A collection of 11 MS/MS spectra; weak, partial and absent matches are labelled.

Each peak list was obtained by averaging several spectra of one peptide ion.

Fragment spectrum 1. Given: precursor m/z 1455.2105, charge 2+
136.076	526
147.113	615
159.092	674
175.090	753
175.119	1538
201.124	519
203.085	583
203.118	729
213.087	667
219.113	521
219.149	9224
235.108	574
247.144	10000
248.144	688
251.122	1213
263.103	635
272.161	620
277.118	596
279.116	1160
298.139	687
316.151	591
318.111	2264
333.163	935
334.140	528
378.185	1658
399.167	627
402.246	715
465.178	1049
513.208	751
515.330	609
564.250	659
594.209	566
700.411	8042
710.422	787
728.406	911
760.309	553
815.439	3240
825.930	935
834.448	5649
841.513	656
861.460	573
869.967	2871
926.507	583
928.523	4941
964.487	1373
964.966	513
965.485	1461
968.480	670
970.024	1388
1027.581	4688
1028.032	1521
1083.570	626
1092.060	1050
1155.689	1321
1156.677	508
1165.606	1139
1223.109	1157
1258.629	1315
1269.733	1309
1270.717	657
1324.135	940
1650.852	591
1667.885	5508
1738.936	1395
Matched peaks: 247.144 (b(2)), 219.149 (a(2)), 700.411 (y(6)), 834.448 (y(14)^2), 1667.885 (y(14)), 928.523 (y(8)), 1027.581 (y(9)), 815.439 (y(7)), 869.967 (y(15)^2), 175.119 (y(1)), 1738.936 (y(15)), 970.024 (y(17)^2), 1155.689 (y(10)), 1258.629 (y(22)^2), 1269.733 (y(11)), 1223.109 (y(21)^2), 1092.060 (y(19)^2), 825.930 (y(14)-17^2), 728.406 (y(12)^2), 513.208 (int(PDWN)), 402.246 (y(3)), 248.144 (b(2) 13C), 298.139 (int(DSL-18)), 159.092 (Imm-W), 213.087 (int(PD)), 1270.717 (y(11) 13C), 263.103 (int(DF)), 399.167 (int(PDW)), 272.161 (int(SLA)), 515.330 (y(4)), 277.118 (int(FE)), 316.151 (int(DSL)), 1650.852 (y(14)-17), 926.507 (y(16)^2), 235.108 (int(DF-28)), 861.460 (y(15)-17^2), 334.140 (int(ADF)), 201.124 (int(SL)), 1156.677 (y(10) 13C)
Interpretation: VFM[Oxidation]ADFEDSLAPDWNKVIDGQINLR, almost certain, 99%
PTMs: oxidation on M3; Species: Escherichia coli

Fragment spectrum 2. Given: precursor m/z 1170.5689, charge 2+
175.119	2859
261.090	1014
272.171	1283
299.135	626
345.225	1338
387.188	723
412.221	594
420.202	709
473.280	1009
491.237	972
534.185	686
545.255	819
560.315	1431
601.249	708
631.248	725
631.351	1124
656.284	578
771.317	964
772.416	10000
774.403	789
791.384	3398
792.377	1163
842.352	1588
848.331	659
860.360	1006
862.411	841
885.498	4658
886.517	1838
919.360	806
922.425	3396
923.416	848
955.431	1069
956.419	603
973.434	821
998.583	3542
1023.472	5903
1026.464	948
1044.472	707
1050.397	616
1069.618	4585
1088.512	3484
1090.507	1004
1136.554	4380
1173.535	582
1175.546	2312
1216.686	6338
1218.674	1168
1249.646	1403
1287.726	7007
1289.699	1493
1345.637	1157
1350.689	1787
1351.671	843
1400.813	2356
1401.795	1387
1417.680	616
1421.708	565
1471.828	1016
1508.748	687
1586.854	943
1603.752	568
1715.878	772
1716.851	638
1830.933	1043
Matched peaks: 175.119 (y(1)), 1350.689 (y(13)-17), 842.352 (b(9)-18), 955.431 (b(10)-18), 860.360 (b(9)), 771.317 (b(8)-18), 1026.464 (b(11)-18), 1351.671 (y(13)-17 13C), 973.434 (b(10)), 545.255 (b(6)), 1044.472 (b(11)), 299.135 (b(4)-18), 956.419 (b(10)-18 13C), 412.221 (b(5)-18), 1173.535 (b(12)-18), 656.284 (b(7)-18)
Interpretation: SATGLDEDALAFALLPLAAAC[Phospho]AR, about even, 60%

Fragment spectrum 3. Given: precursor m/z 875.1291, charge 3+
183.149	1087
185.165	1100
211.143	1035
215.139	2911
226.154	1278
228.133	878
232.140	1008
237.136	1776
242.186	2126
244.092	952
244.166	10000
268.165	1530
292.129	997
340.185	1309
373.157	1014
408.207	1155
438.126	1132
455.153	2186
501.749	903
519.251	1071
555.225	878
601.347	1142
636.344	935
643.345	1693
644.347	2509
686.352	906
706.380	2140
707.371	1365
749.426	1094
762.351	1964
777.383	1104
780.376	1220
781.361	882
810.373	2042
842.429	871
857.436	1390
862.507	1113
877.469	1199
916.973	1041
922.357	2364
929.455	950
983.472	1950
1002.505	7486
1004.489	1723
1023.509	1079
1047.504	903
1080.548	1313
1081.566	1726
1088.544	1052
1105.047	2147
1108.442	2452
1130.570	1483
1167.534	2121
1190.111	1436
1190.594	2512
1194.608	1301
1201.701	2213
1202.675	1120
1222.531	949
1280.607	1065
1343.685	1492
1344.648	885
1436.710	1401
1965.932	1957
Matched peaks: 1201.701 (y(10)), 237.136 (b(2)), 1004.489 (b(9)-17), 857.436 (y(15)-17^2), 780.376 (b(7)), 601.347 (y(10)^2), 862.507 (y(7)), 749.426 (y(6)), 929.455 (b(17)-17^2), 636.344 (y(5))
Interpretation: VHEELTALQGQTDPLEIIADRFK, highly likely, 90%
PTMs: none; Species: Escherichia coli

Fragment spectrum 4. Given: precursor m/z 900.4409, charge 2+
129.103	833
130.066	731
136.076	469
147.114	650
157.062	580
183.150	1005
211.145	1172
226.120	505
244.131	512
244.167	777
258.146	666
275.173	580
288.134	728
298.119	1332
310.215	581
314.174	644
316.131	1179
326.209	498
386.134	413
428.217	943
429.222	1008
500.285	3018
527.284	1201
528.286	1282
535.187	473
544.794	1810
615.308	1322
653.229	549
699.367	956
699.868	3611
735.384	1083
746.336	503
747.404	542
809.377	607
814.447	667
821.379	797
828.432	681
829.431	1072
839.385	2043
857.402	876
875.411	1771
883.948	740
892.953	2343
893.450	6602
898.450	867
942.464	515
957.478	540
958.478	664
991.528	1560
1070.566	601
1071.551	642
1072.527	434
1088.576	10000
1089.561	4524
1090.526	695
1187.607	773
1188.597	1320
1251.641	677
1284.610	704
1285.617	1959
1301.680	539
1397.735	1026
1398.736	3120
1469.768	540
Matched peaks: 500.285 (y(4)), 298.119 (b(2)-18), 615.308 (y(5)), 316.131 (b(2)), 129.103 (y(1)-18), 288.134 (a(2)), 828.432 (y(7)), 258.146 (y(2)-17), 147.114 (y(1)), 275.173 (y(2)), 957.478 (y(8))
Interpretation: EWAPLVM[Oxidation]EGRDPQQK, more likely than not, 65% or EW[Oxidation]APLVMEGRDPQQK, less likely, 20%
Localization is not certain.
Species: Escherichia coli

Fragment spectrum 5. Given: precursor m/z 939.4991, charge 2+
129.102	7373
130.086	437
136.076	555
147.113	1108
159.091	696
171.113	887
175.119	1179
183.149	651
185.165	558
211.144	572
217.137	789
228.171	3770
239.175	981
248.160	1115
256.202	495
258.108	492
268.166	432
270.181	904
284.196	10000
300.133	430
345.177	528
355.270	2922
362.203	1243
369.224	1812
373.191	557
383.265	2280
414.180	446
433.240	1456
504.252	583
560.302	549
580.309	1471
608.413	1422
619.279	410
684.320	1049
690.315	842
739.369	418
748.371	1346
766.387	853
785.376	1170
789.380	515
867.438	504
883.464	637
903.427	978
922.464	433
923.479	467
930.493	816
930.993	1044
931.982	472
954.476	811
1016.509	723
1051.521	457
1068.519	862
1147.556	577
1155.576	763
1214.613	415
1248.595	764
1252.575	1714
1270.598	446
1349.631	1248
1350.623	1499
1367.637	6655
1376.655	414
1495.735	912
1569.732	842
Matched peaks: 284.196 (b(3)), 129.102 (y(1)-18), 1367.637 (y(11)), 228.171 (int(VK)), 355.270 (a(4)), 383.265 (b(4)), 1252.575 (y(10)-18), 1350.623 (y(11)-17), 580.309 (y(5)), 433.240 (y(4)), 608.413 (b(6)), 748.371 (y(12)^2), 1349.631 (y(11)-18), 362.203 (y(3)), 248.160 (y(2)), 147.113 (y(1)), 684.320 (y(11)^2), 930.993 (parent-17^2), 1495.735 (y(12)), 270.181 (int(GIV)), 171.113 (b(2)), 1068.519 (y(9)), 766.387 (y(6)), 930.493 (parent-18^2), 954.476 (y(8)), 159.091 (Imm-W), 345.177 (y(3)-17), 867.438 (y(7)), 256.202 (a(3)), 414.180 (int(PW[Oxidation]N)), 130.086 (y(1)-17), 300.133 (int(PW[Oxidation])), 739.369 (y(12)-18^2)
Interpretation: LGIVKPW[Oxidation]NSTWFANTK, almost certain, 99%
PTMs: oxidation on W7; Species: Escherichia coli

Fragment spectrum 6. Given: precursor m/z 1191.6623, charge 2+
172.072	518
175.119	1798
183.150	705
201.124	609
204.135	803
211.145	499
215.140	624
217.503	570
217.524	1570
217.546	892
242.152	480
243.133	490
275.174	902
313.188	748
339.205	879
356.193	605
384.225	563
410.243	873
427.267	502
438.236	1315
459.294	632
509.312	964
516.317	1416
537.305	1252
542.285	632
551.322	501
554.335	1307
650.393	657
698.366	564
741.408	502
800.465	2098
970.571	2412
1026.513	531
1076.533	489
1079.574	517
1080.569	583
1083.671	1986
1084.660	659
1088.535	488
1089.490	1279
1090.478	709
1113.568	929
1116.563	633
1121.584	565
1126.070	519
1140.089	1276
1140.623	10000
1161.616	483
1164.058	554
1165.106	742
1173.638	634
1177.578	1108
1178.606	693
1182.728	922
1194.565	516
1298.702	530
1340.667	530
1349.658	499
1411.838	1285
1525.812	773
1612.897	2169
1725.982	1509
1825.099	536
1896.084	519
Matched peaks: 438.236 (b(5)-17), 554.335 (b(6)), 537.305 (b(6)-17), 275.174 (y(3)), 204.135 (y(2)), 650.393 (b(7)-17), 459.294 (y(5)), 1080.569 (b(12)-17), 384.225 (b(4)), 172.072 (b(2))
Interpretation: GNLVAVISNGTAVLGLGNIC[Carbamidomethyl]ALAGK, highly likely, 90%
PTMs: carbamidomethylation on C20

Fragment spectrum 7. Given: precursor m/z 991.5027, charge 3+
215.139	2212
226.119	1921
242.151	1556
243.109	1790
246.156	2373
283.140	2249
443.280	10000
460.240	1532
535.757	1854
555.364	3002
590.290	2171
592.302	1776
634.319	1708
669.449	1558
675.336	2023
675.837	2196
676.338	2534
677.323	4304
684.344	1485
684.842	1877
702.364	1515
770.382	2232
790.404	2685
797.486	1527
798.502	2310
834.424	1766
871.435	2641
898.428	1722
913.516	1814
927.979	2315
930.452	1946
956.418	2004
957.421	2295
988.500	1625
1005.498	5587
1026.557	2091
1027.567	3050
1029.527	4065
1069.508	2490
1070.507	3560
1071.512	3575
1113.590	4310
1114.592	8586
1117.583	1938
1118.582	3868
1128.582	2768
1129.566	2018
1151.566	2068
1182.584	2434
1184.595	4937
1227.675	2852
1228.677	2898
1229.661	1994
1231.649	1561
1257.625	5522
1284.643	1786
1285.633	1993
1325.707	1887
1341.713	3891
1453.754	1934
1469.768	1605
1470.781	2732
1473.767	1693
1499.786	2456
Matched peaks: 1005.498 (y(10)), 1257.625 (b(11)), 677.323 (y(7)), 1029.527 (b(9)), 1118.582 (y(11)), 1128.582 (b(10)), 790.404 (y(8)), 871.435 (b(16)^2), 927.979 (b(17)^2), 283.140 (int(PQG)), 770.382 (b(14)^2), 590.290 (y(6)), 930.452 (b(8)), 1473.767 (y(15)-17), 1231.649 (y(12))
Interpretation: IADFFHQAVVEPQGMAILSQISGSQNGK, more likely than not, 80% or LADFFHQAVVEPQGMAILSQISGSQNGK, less likely, 10%

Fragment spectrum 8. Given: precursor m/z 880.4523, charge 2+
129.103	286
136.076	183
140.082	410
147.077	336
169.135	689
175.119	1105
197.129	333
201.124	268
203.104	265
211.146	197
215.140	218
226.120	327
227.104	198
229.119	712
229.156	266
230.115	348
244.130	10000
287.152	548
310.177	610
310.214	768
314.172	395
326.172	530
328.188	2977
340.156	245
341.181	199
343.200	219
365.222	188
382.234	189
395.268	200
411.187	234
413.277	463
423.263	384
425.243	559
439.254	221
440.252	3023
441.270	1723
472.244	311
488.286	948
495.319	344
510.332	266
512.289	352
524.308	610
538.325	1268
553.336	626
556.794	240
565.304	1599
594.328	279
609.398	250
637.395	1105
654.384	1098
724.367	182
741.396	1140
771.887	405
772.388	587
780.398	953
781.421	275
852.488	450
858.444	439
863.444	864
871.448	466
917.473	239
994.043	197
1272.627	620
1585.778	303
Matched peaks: 565.304 (y(9)^2), 741.396 (y(6)-18), 175.119 (y(1)), 780.398 (y(13)^2), 488.286 (y(4)), 1272.627 (b(11)), 772.388 (y(13)-17^2 13C), 871.448 (parent-18^2), 771.887 (y(13)-17^2), 201.124 (b(2)), 556.794 (y(9)-17^2)
Interpretation: VTPAFDQEIRDIAER, highly likely, 90%
PTMs: none

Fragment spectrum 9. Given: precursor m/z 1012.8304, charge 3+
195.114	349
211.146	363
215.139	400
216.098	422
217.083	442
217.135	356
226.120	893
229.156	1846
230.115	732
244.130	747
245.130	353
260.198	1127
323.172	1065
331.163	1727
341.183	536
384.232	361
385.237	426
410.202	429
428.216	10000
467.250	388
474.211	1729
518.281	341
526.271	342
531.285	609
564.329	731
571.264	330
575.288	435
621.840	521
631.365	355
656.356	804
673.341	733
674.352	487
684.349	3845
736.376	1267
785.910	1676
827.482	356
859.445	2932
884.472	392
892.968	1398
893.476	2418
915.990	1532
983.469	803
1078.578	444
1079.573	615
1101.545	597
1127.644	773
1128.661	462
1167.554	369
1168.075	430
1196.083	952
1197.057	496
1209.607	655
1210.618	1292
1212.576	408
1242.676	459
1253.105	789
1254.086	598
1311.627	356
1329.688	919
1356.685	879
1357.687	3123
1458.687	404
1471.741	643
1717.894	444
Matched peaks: 1357.687 (y(12)), 859.445 (y(15)^2), 474.211 (b(10)^2), 785.910 (y(14)^2), 915.990 (y(16)^2), 736.376 (y(13)^2), 260.198 (y(2)), 1127.644 (y(10)), 564.329 (y(10)^2), 1471.741 (y(13)), 621.840 (y(11)^2), 1197.057 (y(21)^2), 1128.661 (y(10) 13C), 1242.676 (y(11)), 1717.894 (y(15)), 384.232 (b(4)-18), 827.482 (y(7)), 631.365 (y(5)), 518.281 (y(4))
Interpretation: TAKTANGCEAVC[Carbamidomethyl]IFVNDDGSRPVLEELK, highly likely, 90%
PTMs: carbamidomethylation on C12; Species: Escherichia coli

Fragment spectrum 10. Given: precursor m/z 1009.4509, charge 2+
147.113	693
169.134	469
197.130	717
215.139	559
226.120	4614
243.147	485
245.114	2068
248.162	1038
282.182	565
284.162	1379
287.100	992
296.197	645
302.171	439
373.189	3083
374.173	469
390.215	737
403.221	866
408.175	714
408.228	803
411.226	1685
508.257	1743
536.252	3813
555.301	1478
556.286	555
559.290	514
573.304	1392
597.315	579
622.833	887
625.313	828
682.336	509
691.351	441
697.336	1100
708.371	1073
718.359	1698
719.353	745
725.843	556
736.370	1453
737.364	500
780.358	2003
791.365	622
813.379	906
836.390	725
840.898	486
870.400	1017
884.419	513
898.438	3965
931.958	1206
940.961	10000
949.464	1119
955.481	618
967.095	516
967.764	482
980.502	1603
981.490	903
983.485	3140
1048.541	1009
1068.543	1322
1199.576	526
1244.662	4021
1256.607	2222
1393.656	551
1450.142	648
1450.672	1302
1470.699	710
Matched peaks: 983.485 (b(10)), 411.226 (y(3)), 248.162 (y(2)), 870.400 (b(9)), 813.379 (b(8)), 625.313 (b(6)), 147.113 (y(1)), 955.481 (a(10)), 597.315 (a(6)), 282.182 (b(3)-18), 682.336 (b(7))
Interpretation: ISVMGHGMGIPS[Phospho]C[Carbamidomethyl]SIYTK, about even, 60% or ISVMGHGMGIPSC[Carbamidomethyl]S[Phospho]IYTK, less likely, 30%
Localization is not certain.
Species: Escherichia coli

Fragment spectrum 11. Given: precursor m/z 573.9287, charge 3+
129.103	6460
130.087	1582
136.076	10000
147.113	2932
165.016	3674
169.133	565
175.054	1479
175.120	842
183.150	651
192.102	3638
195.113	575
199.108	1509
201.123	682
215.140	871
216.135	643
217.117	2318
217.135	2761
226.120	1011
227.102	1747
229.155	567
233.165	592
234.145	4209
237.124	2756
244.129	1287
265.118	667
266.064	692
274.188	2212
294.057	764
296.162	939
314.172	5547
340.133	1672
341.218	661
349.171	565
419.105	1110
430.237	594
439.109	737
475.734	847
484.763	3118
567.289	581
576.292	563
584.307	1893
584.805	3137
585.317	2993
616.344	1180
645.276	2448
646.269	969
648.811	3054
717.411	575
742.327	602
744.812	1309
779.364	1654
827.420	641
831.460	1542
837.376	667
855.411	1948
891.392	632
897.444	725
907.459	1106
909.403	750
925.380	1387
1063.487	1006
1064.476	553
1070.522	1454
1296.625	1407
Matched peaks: 136.076 (Imm-Y), 129.103 (y(1)-18), 234.145 (y(2)), 147.113 (y(1)), 237.124 (a(2)), 217.117 (y(2)-17), 779.364 (y(7)), 130.087 (y(1)-17), 1070.522 (y(9)), 907.459 (y(8)), 265.118 (b(2)), 216.135 (y(2)-18), 349.171 (y(3))
Interpretation: YTC[Carbamidomethyl]PQYKEGMLDSK, almost certain, 99%
PTMs: carbamidomethylation on C3

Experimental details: Species sampled: Escherichia coli. MS2 fragmentation method: HCD.